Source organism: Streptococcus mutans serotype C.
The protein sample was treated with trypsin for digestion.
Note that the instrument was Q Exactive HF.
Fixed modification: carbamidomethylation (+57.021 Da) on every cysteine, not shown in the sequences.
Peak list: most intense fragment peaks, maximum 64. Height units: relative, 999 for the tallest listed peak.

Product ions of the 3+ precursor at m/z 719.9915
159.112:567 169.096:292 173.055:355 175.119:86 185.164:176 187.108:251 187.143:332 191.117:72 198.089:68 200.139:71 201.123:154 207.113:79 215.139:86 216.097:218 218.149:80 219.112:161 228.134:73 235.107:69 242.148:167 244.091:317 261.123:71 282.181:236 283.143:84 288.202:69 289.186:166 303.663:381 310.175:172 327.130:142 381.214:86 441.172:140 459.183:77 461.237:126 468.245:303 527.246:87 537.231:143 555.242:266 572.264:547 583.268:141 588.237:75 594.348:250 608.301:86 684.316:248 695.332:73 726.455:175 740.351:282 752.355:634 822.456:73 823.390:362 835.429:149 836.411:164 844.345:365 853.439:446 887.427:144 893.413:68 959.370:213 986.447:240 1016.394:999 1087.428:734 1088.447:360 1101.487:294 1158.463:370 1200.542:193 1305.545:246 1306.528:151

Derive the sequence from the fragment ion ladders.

A neutral mass of 2156.953 Da follows from the precursor at m/z 719.9915 with charge 3+.

y series from the C-terminal end, starting value H2O + H+ (19.018):
y2 310.175: +291.157 = perhaps K + Y (order unknown)
y3 381.214: +71.039 = A
y4 468.245: +87.031 = S
y5 583.268: +115.023 = D
y6 684.316: +101.048 = T
y7 844.345: +160.029 = C(+57.02)
y8 959.370: +115.025 = D
y9 1016.394: +57.024 = G
y10 1087.428: +71.034 = A
y11 1158.463: +71.035 = A
y12 1305.545: +147.082 = F
Difference between MH+ and the last y ion: 852.41 = a gap, not read here

b ladder, starting at 1.007 for a proton, read from the N-terminus:
b2 173.055: +172.048 = perhaps D + G (order unknown)
b3 244.091: +71.036 = A
b5 459.183: +215.092 = perhaps N + T, or Q + S (order unknown)
b6 572.264: +113.081 = L/I
b8 740.351: +168.087 = perhaps A + P (order unknown)
b9 853.439: +113.088 = L/I

What the steps support is <gap 172.048>A<gap 215.092>L<gap 168.087>LFAAGDCTDSA<gap 291.157>; they leave the rest open. Mass does not tell L from I, so L stands for either.

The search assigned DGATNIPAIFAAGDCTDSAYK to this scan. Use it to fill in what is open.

Gap 172.048 -> DG (172.048)
Gap 215.092 -> TN (215.091)
Gap 168.087 -> PA (168.090)
Gap 291.157 -> YK (291.158)
Total: 2156.968 Da calculated, 2156.953 Da from the precursor.

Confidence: very likely, 90%
Identified fragments:
y2 310.175
y3 381.214
y4 468.245
y5 583.268
y6 684.316
y7 844.345
y8 959.370
y9 1016.394
y10 1087.428
y11 1158.463
y12 1305.545
b2 173.055
b3 244.091
b5 459.183
b6 572.264
b8 740.351
b9 853.439
b4-H2O 327.130
b5-H2O 441.172
b6-NH3 555.242
b9-H2O 835.429
b9-NH3 836.411
a3 216.097
int(PA) 169.096
int(FA-CO) 191.117
int(NI-CO) 200.139
int(AY-CO) 207.113
int(FA) 219.112
int(NI) 228.134
int(AY) 235.107
int(IPA) 282.181
Probable co-eluting peptide: SVDSSIQIQVDYAGSFGDAAK [z=3] - b2 187.108, y2 218.149, y3 289.186, y6 608.301, y7 695.332, y8 752.355, y9 823.390, y10 986.447, y12 1200.542